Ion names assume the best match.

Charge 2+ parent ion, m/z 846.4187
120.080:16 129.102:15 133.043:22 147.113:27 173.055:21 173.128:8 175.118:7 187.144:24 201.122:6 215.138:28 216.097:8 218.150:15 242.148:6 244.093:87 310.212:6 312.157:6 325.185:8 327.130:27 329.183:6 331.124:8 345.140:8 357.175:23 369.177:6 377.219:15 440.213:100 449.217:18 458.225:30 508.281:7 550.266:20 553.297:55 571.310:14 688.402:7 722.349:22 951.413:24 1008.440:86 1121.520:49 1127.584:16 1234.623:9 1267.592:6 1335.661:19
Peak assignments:
147.113 → y1 +K
218.150 → y2 +A
449.217 → y4 +C[Carbamidomethyl]A
550.266 → y5 +T
722.349 → y7 +TA
951.413 → y10 +GGD
1008.440 → y11 +G
1121.520 → y12 +I
1234.623 → y13 +I
1335.661 → y14 +T
173.055 → b2 +N[Deamidated]G
244.093 → b3 +A
357.175 → b4 +I
458.225 → b5 +T
571.310 → b6 +I
129.102 → y1-H2O
201.122 → y2-NH3
440.213 → b5-H2O
553.297 → b6-H2O
216.097 → a3
329.183 → a4
187.144 → int(IT-CO)
215.138 → int(IT)
242.148 → int(GAI)
331.124 → int(GGDT)
345.140 → int(GDTA)
133.043 → C(cam) immonium
Leading candidate: N[Deamidated]GAITIIGGGDTATC[Carbamidomethyl]AAK (99%)
PTMs: deamidation on N1 and carbamidomethylation on C15
Theoretical neutral mass: 1690.8196 Da
Precursor error: +1.9 ppm
Share of listed intensity explained: 85%
Bond coverage: 12 of 17
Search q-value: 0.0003
From protein: Phosphoglycerate kinase (TRIADDRAFT_63295, B3RX85)
Position in protein: 362-379
Order not shown by the fragments: N1-G2, G9-D11, T12-A13, C15-A16

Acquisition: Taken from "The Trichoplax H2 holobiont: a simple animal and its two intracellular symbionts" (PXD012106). The specimen is from Trichoplax sp. H2. The sample: material: whole animals. The enzyme used for digestion was trypsin. Setup: Q Exactive, HCD.